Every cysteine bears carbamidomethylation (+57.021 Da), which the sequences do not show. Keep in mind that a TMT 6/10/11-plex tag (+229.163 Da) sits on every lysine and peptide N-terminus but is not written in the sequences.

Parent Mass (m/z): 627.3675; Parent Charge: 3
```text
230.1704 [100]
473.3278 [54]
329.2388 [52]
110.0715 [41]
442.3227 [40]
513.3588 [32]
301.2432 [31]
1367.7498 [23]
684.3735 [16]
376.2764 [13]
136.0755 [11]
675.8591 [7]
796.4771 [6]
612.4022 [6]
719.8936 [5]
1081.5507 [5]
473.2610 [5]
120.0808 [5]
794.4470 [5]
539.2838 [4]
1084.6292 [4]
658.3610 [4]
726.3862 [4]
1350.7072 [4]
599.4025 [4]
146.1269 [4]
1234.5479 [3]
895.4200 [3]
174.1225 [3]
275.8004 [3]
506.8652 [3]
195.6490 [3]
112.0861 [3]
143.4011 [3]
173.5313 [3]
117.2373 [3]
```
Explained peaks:
376.2764  y1 +K
473.3278  y2 +P
1084.6292  y7
1367.7498  y10 +PGE
684.3735  y10++
719.8936  y11++ +A
329.2388  b1 +V
442.3227  b2 +L
513.3588  b3 +A
796.4771  b6 +PGE
612.4022  y3-NH3
1350.7072  y10-NH3
675.8591  y10-NH3++
301.2432  a1
110.0715  immonium H
112.0861  immonium R-NH3
120.0808  immonium F
230.1704  cleaved tag
Peptide call: VLAPGEFGNHRPK
Confidence in the match: very strong
Modified residues: only the fixed ones; Formula: C80[13C]8H140N22[15N]2O21; Mass error: -1.4 ppm; Share of listed intensity explained: 86%; Bond coverage: 6 of 12; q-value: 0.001; Taxon: Homo sapiens; Observed mass: 1879.081 Da; Residues the ladder does not order: P4-E6, F7-R11

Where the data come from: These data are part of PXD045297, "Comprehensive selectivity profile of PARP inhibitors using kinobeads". This sample is of Homo sapiens origin. The sample: material: lysate mix of HEK293, K-562, HepG2 cells and placenta; method: kinobeads pull-down, TMT labelled. The proteins had been digested by trypsin.